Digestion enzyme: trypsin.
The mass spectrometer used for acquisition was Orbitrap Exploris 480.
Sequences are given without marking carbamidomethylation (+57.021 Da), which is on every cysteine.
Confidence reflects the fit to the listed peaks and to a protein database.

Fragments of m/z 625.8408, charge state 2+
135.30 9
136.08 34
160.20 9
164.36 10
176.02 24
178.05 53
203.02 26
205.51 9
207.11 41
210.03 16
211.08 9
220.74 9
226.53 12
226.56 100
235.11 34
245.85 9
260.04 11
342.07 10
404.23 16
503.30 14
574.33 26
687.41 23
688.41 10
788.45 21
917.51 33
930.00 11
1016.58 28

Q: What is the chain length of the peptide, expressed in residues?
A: It contains 12 residues.

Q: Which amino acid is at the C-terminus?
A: Arginine, i.e. R.

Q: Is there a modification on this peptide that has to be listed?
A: Modifications to report: none.

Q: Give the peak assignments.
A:
404.23  y4
503.30  y5 +V
574.33  y6 +A
687.41  y7 +I
917.51  y9 +ET
1016.58  y10 +V
235.11  b2 +AY
207.11  a2
136.08  imm. Y

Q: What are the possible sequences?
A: AYVETIAVGATR
Certainty: 99%
Other candidates: nothing close

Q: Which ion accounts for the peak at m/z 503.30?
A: Ion: y5. m/z: 503.30. Corresponds to the last 5 residues (VGATR), charge 1+.

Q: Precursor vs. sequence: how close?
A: Expected m/z 625.8406; deviation +0.3 ppm.